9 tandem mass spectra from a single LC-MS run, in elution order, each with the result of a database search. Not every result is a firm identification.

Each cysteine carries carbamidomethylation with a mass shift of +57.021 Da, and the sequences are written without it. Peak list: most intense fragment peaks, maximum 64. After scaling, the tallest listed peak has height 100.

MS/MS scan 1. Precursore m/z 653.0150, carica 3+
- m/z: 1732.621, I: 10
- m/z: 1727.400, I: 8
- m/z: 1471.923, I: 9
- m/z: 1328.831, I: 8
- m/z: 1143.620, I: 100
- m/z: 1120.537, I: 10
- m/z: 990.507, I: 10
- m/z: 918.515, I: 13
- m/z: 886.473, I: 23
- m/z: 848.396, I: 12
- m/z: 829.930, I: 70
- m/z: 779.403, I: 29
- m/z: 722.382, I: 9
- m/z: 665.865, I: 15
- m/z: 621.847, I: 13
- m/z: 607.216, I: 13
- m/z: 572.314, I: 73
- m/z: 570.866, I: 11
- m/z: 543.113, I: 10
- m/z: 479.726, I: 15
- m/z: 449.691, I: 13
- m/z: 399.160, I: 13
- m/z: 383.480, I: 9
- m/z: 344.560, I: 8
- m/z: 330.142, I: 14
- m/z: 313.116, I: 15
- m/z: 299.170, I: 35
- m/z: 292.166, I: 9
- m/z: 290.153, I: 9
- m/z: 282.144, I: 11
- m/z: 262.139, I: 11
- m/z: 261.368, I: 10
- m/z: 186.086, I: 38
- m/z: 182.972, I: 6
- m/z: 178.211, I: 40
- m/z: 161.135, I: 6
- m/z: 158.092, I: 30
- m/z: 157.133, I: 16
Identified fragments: y8 918.515, y11 1143.620, y11^2 572.314, y12^2 621.847, y14^2 722.382, y15^2 779.403, y16^2 829.930, y17^2 886.473, b2 186.086, b3 299.170, b3-NH3 282.144, a2 158.092
Proposed peptide: NAITNNSVPGAPNRVSFAK, highly likely, 90%
PTMs: none
Backbone bonds with an ion: 7 of 18

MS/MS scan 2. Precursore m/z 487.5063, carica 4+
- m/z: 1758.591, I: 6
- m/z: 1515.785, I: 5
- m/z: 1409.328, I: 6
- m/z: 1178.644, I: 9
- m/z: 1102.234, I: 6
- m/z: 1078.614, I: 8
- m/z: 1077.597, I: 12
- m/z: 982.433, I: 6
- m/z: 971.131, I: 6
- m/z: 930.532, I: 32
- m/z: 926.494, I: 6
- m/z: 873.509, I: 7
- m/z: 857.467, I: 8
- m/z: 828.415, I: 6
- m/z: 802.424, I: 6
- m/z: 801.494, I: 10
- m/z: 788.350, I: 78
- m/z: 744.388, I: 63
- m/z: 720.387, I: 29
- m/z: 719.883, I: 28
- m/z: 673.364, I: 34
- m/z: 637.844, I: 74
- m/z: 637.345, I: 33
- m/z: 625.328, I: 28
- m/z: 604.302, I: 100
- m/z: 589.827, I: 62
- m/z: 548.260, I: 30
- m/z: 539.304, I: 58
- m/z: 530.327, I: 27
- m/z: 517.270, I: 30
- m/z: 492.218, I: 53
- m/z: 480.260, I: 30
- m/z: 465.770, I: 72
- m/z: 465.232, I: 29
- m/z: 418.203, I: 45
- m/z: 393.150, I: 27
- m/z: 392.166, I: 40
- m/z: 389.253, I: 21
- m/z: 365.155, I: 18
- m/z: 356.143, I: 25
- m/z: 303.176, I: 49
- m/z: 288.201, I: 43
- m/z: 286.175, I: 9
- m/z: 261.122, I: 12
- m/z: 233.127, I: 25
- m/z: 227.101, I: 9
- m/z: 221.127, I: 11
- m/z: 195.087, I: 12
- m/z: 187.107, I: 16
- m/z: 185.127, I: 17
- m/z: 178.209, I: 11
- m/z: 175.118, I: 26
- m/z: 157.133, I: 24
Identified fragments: y1 175.118, y2 303.176, y3 418.203, y7 788.350, y9 982.433, y10^2 548.260, b6 625.328, a2 187.107
Proposed peptide: DVKPANILLGHPGTDDQR isolated at M+1, highly likely, 90%
PTMs: none
Backbone bonds with an ion: 7 of 17

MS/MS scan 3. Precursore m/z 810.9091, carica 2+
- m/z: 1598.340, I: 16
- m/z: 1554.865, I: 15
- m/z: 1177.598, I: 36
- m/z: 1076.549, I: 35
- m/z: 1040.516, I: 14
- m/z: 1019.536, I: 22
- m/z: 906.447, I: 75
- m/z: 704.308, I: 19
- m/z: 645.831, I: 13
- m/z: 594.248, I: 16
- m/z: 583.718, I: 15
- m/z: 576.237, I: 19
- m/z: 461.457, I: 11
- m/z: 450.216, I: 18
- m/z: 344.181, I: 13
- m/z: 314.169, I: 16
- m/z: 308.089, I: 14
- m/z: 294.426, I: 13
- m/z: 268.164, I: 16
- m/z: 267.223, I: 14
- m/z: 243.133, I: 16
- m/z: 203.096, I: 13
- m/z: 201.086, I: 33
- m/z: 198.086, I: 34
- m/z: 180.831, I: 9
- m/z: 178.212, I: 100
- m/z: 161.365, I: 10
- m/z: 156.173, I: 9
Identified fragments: y4 450.216, y9 906.447, y10 1019.536, y11 1076.549, y12 1177.598, b2 201.086, b3 314.169, internal LET 344.181
Proposed peptide: EALETGLGATNISSEK isolated at M+1, highly likely, 90%
PTMs: none
Backbone bonds with an ion: 7 of 15

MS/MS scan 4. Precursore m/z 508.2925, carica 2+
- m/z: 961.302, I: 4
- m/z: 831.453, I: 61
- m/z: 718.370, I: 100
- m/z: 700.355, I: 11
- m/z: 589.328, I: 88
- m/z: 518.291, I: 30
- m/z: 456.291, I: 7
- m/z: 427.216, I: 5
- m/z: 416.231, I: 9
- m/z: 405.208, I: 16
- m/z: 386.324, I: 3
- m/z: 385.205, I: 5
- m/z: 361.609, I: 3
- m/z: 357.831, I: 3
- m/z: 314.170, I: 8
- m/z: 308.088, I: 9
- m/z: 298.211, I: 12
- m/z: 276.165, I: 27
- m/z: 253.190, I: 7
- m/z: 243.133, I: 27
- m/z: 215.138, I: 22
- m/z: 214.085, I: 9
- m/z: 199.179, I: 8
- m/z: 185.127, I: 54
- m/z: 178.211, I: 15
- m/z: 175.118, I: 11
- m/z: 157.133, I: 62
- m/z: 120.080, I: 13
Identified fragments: y1 175.118, y2 276.165, y3 405.208, y4 518.291, y5 589.328, y6 718.370, y7 831.453, y7^2 416.231, b2 185.127, b3 298.211, y6-H2O 700.355, a2 157.133, internal IE-CO 215.138, internal IE 243.133, internal IEA 314.170
Proposed peptide: ALIEAIETR, almost certain, 99%
PTMs: none
Backbone bonds with an ion: 7 of 8

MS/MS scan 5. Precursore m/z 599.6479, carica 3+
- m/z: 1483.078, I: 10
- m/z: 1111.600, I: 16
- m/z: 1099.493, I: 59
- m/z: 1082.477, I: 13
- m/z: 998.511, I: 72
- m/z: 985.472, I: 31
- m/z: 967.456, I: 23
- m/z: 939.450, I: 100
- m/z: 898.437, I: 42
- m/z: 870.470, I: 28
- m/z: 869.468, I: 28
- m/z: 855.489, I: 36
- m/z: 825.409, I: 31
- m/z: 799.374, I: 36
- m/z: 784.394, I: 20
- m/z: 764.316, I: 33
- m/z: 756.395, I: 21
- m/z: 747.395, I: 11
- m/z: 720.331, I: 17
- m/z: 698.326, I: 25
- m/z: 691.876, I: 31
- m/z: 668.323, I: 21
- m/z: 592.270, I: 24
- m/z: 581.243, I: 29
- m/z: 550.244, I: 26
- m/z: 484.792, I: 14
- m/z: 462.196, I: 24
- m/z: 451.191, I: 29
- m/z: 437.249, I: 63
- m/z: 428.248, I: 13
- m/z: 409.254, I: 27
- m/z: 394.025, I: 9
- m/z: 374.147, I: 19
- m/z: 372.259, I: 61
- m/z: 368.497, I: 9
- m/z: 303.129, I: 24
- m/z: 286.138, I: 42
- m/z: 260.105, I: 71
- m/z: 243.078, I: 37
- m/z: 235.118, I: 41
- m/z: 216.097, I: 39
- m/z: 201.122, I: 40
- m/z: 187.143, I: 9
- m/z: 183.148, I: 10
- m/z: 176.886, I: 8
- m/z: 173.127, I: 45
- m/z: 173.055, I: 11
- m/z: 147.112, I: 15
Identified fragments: y1 147.112, y3 372.259, y8 869.468, y9 998.511, y10 1111.600, y13^2 691.876, y14^2 756.395, b2 173.055, b3 286.138, b10 985.472, y14-H2O^2 747.395, b7-H2O 668.323, y8 M+1 870.470
Proposed peptide: N[Deamidated]GLEGTLIEGDVPEPKK, almost certain, 98%
PTMs: deamidation on N1
Backbone bonds with an ion: 9 of 16

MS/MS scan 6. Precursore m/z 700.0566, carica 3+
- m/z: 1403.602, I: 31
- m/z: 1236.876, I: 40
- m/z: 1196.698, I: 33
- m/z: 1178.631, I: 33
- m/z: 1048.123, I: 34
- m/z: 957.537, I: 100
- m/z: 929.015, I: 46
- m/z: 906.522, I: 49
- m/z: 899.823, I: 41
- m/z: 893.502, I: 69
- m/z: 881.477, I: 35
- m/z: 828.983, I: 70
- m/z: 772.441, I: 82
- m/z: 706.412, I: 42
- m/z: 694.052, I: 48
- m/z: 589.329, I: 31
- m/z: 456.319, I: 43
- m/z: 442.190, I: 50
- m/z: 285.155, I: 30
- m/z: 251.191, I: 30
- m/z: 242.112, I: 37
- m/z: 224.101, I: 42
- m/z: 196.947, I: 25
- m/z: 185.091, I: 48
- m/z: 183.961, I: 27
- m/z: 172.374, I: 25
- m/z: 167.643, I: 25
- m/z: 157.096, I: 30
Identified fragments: y4 456.319, y6 706.412, y8 906.522, y14^2 772.441, y15^2 828.983, y16^2 893.502, y17^2 929.015, y18^2 957.537, b2 185.091, b3 242.112, b5 442.190, b9 881.477, b3-H2O 224.101, a2 157.096, parent-H2O^3 694.052
Proposed peptide: [Delta:H(2)C(2)]-ASGAEIGRIPVDSIYSPVLK, less likely, 35% / none of these, more likely than not, 65%

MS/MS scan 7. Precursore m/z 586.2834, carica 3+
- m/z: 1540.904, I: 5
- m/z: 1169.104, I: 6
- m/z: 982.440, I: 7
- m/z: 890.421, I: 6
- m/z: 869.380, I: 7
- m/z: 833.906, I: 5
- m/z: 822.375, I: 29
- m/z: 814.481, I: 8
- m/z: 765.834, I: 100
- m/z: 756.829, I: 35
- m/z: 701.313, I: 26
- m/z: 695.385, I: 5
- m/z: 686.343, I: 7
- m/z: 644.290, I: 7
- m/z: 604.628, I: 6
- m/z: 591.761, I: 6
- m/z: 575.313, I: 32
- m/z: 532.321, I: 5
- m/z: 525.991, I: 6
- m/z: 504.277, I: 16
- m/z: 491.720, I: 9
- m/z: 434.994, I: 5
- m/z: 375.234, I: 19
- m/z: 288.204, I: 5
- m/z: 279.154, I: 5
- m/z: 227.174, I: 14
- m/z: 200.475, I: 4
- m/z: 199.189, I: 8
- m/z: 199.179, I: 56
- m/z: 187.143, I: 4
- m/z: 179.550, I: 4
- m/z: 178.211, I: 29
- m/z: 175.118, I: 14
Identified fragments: y1 175.118, y2 288.204, y3 375.234, y4 504.277, y5 575.313, y8 890.421, y11^2 644.290, y12^2 701.313, y13^2 765.834, y14^2 822.375, b2 227.174, b8 982.440, y5-H2O^2 279.154, y6-H2O 686.343, y13-H2O^2 756.829, a2 199.179
Proposed peptide: LIENFDIDAEAESLR + a sodium ion in place of a proton (+21.982 Da) (site open), highly likely, 90%

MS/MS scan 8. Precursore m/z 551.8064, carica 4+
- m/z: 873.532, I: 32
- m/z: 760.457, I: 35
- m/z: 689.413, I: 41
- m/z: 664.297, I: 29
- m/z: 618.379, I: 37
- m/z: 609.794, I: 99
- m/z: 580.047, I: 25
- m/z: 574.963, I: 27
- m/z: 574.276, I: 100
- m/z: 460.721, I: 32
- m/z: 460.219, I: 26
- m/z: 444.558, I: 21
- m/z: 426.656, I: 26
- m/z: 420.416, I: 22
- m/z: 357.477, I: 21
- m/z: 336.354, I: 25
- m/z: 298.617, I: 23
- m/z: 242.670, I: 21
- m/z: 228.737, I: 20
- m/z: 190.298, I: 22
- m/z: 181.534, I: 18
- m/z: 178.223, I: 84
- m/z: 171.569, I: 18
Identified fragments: y6 618.379, y7 689.413, y8 760.457, y9 873.532, b9^2 460.219, b11^2 574.276, b12^2 609.794, b13^3 444.558
Proposed peptide: RGHDLGDPAIDALLAAGITTVK, highly likely, 90%
PTMs: none
Backbone bonds with an ion: 7 of 21

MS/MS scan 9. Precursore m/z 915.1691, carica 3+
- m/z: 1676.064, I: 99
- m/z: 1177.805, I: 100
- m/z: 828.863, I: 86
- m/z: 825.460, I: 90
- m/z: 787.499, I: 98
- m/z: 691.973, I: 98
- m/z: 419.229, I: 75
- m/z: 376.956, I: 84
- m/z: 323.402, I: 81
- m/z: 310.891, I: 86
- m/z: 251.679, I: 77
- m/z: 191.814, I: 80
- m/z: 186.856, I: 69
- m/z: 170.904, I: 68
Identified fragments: no ion series assigned
Proposed peptide: no confident match

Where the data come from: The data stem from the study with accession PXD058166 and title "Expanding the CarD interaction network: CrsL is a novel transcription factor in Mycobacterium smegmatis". This sample is of Mycolicibacterium smegmatis origin. Anti-FLAG M2 resin immunoprecipitation from lysates, elution with 3x FLAG peptide, tryptic digestion; nanoLC on Acclaim PepMap100 50 cm column coupled to Orbitrap Fusion Lumos, label-free. The protein sample was treated with trypsin for digestion. Recorded with HCD fragmentation (instrument: Orbitrap Fusion Lumos).